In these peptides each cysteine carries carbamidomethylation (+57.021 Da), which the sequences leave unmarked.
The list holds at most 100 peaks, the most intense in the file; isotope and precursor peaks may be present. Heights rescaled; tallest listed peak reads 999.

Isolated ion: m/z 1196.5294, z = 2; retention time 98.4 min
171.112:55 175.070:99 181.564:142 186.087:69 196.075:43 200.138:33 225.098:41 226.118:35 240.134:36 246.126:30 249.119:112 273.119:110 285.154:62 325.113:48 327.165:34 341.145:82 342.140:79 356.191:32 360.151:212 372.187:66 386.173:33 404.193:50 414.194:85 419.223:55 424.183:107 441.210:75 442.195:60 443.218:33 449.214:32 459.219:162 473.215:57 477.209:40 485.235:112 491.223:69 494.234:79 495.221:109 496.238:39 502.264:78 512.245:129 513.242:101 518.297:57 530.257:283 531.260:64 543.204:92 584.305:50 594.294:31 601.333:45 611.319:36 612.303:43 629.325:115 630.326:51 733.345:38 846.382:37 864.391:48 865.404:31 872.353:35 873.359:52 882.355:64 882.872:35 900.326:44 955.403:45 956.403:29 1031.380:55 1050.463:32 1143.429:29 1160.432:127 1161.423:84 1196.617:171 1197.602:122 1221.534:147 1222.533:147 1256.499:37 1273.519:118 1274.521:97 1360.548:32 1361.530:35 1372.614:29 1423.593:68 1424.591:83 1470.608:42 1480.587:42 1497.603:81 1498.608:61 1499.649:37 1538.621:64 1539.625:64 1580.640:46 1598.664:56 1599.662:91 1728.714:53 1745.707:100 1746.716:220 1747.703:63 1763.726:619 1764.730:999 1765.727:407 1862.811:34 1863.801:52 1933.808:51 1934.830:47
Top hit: SSGQVAVPQDSDGGGWMEISHTF, 99%
PTMs: none; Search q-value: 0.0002; Species: Homo sapiens; Neutral mass: 2391.044 Da; Order not shown by the fragments: G3-Q4, P8-Q9, S11-D12, E18-I19, H21-F23
Assignments: y3 404.19, y4 491.22, y6 733.35, y7 864.39, y8 1050.46, y11 1221.53, y13 1423.59, y14 1538.62, y16 1763.73, y17 1862.81, b2 175.07, b4 360.15, b5 459.22, b6 530.26, b7 629.33, y2-H2O 249.12, y4-H2O 473.22, y7-H2O 846.38, y16-H2O 1745.71, y16-NH3 1746.72, y16-H2O^2+ 873.36, b4-H2O 342.14, b5-H2O 441.21, b5-NH3 442.20, b6-H2O 512.25, b7-H2O 611.32, b7-NH3 612.30, a6 502.26, a7 601.33, internal VA 171.11, internal GQ 186.09, internal SH 225.10, internal PQ 226.12, internal SGQ 273.12, internal GQV 285.15, internal PQD 341.15, internal GQVA 356.19, internal SGQV 372.19, internal PQDSD 543.20, b6 isotope 531.26, b7 isotope 630.33, y11 isotope 1222.53, y13 isotope 1424.59, y14 isotope 1539.63, y16 isotope 1764.73, y16 2nd isotope 1765.73, y17 isotope 1863.80

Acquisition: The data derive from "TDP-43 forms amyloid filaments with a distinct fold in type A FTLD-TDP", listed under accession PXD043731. Derived from Homo sapiens. The proteins had been digested by chymotrypsin. Fragmentation: HCD; instrument: Orbitrap Eclipse.